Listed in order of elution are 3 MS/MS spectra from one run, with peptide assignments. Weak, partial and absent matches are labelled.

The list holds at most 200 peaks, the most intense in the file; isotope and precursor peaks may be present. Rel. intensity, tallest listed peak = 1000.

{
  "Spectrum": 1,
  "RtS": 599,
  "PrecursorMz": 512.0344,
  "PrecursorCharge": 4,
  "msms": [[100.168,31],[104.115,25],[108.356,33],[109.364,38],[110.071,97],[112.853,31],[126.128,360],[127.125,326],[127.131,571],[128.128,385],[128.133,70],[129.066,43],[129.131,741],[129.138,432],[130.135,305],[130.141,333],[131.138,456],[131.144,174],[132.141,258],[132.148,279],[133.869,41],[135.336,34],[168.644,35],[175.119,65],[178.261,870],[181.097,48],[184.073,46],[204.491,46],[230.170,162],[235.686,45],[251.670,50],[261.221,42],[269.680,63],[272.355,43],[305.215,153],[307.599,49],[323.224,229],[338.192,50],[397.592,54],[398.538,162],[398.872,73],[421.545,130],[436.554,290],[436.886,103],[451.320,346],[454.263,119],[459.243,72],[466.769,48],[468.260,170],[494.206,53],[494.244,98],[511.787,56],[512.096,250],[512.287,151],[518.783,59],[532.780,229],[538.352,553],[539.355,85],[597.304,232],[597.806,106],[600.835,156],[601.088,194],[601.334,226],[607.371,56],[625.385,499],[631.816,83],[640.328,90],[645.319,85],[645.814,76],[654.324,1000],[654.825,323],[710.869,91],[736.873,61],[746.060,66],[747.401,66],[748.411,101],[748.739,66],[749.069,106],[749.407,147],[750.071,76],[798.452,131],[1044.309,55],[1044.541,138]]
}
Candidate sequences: {"K(tmtpro)NNHHEENISSK(tmtpro)": "uncertain, 45%", "(tmtpro)-KNNHHEENISSK(tmtpro)": "uncertain, 45%"}
The peaks do not settle the modification site.
Neutral mass: 2044.108 Da
Peak annotations for the first candidate:
ion	m/z
H immonium	110.071
reporter ion	126.128
reporter ion	127.125
reporter ion	127.131
reporter ion	128.128
reporter ion	128.133
reporter ion	129.131
reporter ion	129.138
reporter ion	130.135
reporter ion	130.141
reporter ion	131.138
reporter ion	131.144
reporter ion	132.141
reporter ion	132.148
y2^2	269.680
intact tag	305.215
b7^3	398.538
b7^3 isotope	398.872
b8^3	436.554
b8^3 isotope	436.886
y1	451.320
b5^2	468.260
b6^2	532.780
y2	538.352
y2 isotope	539.355
b7^2	597.304
b7^2 isotope	597.806
y3-18	607.371
y3	625.385
b8-18^2	645.319
b8^2	654.324
b8^2 isotope	654.825
b9^2	710.869
b4	798.452

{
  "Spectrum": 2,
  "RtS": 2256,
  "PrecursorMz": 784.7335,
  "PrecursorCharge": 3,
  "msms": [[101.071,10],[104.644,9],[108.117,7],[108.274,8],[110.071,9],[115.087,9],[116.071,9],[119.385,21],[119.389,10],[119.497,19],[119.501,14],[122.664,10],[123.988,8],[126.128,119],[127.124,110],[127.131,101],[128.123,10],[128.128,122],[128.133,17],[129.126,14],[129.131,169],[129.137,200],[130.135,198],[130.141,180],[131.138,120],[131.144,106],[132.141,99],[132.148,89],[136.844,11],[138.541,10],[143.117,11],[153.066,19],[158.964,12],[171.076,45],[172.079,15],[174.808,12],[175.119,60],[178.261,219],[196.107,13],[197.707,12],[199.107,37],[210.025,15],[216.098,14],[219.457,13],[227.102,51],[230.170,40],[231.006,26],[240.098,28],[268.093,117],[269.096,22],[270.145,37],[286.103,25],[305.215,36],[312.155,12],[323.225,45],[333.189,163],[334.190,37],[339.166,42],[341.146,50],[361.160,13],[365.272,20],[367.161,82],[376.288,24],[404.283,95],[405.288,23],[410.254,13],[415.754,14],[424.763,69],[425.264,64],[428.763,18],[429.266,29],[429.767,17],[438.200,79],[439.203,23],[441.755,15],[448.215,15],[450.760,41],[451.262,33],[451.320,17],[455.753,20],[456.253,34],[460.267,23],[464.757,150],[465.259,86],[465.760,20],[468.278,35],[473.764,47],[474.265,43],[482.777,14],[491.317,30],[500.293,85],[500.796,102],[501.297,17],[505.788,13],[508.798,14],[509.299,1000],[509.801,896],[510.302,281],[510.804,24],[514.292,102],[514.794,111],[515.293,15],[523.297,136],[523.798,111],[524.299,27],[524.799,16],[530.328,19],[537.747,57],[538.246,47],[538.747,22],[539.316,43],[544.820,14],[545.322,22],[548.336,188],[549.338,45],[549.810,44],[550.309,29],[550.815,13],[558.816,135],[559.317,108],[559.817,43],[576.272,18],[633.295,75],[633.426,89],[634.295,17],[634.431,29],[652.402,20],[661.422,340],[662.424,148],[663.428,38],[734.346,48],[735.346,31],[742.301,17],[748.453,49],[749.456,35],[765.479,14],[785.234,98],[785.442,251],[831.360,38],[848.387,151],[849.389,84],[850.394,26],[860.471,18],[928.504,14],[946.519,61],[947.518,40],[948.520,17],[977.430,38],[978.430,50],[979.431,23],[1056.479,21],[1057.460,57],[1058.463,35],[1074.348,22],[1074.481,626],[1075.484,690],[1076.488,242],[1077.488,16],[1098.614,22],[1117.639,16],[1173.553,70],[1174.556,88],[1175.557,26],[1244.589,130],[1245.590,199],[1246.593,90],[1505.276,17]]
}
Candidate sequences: {"(tmtpro)-LSGISMDVAVPENTGQDSAR with an M+1 precursor": "secure, 99%"}
PTMs: a TMTpro tag on the N-terminus; Elemental formula: C91[13C]7H164N26[15N]2O36S; Calculated monoisotopic mass: 2350.1759 Da; Backbone bonds with an ion: 11 of 19; Neutral mass: 2351.179 Da (M+1 peak)
Peak annotations:
ion	m/z
Q immonium	101.071
reporter ion	126.128
reporter ion	127.124
reporter ion	127.131
reporter ion	128.123
reporter ion	128.128
reporter ion	128.133
reporter ion	129.126
reporter ion	129.131
reporter ion	129.137
reporter ion	130.135
reporter ion	130.141
reporter ion	131.138
reporter ion	131.144
reporter ion	132.141
reporter ion	132.148
y1	175.119
y4-17^2	216.098
intact tag	305.215
y3	333.189
y3 isotope	334.190
int(PEN)	341.146
y4	448.215
y10^2	537.747
y10^2 isotope	538.246
y10^2 2nd isotope	538.747
y5	576.272
y6	633.295
y6 isotope	634.295
y7	734.346
y7 isotope	735.346
y8-17	831.360
y8	848.387
y8 isotope	849.389
y8 2nd isotope	850.394
y9	977.430
y9 isotope	978.430
y9 2nd isotope	979.431
y10-18	1056.479
y10-17	1057.460
y10-17 isotope	1058.463
y10	1074.481
y10 isotope	1075.484
y10 2nd isotope	1076.488
y10 3rd isotope	1077.488
y11	1173.553
y11 isotope	1174.556
y11 2nd isotope	1175.557
y12	1244.589
y12 isotope	1245.590
y12 2nd isotope	1246.593

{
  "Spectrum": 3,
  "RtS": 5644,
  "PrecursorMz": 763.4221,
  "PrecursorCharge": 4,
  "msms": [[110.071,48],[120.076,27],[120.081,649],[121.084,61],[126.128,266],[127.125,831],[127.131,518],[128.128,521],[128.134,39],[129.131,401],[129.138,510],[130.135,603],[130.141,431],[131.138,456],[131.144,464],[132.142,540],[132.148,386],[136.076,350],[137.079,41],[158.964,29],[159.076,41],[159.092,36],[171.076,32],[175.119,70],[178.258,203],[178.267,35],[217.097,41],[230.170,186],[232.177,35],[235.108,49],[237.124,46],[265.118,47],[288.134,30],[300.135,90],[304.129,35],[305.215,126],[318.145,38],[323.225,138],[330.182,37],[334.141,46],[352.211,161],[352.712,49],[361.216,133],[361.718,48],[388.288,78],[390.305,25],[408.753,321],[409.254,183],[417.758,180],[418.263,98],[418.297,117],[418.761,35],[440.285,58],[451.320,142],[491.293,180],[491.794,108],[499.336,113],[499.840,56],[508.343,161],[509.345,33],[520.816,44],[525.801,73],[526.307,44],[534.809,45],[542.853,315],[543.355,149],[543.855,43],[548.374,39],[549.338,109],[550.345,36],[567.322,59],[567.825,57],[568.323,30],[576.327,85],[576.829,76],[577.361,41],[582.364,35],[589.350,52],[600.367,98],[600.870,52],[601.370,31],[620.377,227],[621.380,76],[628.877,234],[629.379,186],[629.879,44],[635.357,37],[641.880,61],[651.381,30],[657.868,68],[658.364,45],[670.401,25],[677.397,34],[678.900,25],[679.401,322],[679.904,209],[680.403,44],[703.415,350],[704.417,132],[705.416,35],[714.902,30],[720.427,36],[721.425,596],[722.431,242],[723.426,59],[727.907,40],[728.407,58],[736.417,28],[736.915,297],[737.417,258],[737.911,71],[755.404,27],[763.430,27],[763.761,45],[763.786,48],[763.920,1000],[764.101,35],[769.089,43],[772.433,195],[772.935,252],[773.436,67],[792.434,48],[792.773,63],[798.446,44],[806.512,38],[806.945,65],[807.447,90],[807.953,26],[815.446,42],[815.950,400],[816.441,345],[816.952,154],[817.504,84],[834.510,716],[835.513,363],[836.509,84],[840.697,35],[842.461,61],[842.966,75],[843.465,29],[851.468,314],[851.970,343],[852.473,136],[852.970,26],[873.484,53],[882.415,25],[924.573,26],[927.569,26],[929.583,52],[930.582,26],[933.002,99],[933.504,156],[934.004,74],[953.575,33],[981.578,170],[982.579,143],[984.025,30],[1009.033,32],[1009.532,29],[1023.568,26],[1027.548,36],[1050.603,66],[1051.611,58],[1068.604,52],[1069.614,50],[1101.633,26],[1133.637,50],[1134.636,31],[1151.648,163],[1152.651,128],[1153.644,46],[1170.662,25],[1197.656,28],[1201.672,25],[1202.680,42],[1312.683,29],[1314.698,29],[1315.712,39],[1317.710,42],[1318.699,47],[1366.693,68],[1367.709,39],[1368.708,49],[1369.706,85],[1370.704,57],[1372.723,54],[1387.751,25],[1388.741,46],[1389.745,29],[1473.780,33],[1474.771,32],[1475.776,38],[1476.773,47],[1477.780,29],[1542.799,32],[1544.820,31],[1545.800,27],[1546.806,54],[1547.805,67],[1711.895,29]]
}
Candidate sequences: {"(tmtpro)-LM(ox)ATLFSTYASADTGDSGK(tmtpro)GK(tmtpro) with an M+1 precursor": "probable, 90%"}
PTMs: a TMTpro tag on the N-terminus, oxidation on M2, a TMTpro tag on K19 and a TMTpro tag on K21; Elemental formula: C115[13C]21H220N26[15N]6O43S; Calculated monoisotopic mass: 3048.6259 Da; Backbone bonds with an ion: 13 of 20; Neutral mass: 3049.659 Da (M+1 peak)
Peak annotations:
ion	m/z
F immonium	120.081
F immonium isotope	121.084
reporter ion	126.128
reporter ion	127.125
reporter ion	127.131
reporter ion	128.128
reporter ion	128.134
reporter ion	129.131
reporter ion	129.138
reporter ion	130.135
reporter ion	130.141
reporter ion	131.138
reporter ion	131.144
reporter ion	132.142
reporter ion	132.148
Y immonium	136.076
Y immonium isotope	137.079
intact tag	305.215
a1	390.305
b1	418.297
y1	451.320
y4^2	499.336
y4^2 isotope	499.840
y2	508.343
y2 isotope	509.345
y5^2	542.853
y5^2 isotope	543.355
y5^2 2nd isotope	543.855
int(SGK(tmtpro))	577.361
y6^2	600.367
y6^2 isotope	600.870
y6^2 2nd isotope	601.370
y7^2	628.877
y7^2 isotope	629.379
y7^2 2nd isotope	629.879
y8-18^2	670.401
y8^2	679.401
y8^2 isotope	679.904
y8^2 2nd isotope	680.403
y9-18^2	727.907
y9-17^2	728.407
y9^2	736.915
y9^2 isotope	737.417
y10^2	772.433
y10^2 isotope	772.935
y10^2 2nd isotope	773.436
y11-18^2	806.945
y11-18^2 isotope	807.447
y11-18^2 2nd isotope	807.953
y11^2	815.950
y12-18^2	842.461
y12-18^2 isotope	842.966
y12-18^2 2nd isotope	843.465
y12^2	851.468
y12^2 isotope	851.970
y12^2 2nd isotope	852.473
y12^2 3rd isotope	852.970
y13^2	933.002
y13^2 isotope	933.504
y13^2 2nd isotope	934.004

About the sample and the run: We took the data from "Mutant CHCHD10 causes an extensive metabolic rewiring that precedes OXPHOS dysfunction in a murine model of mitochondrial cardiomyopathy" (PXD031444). The sample material stems from Mus musculus. Recorded for this sample: material: heart. Peptides were generated by digestion with trypsin. Mass spectrometer Orbitrap Fusion Lumos, fragmentation HCD.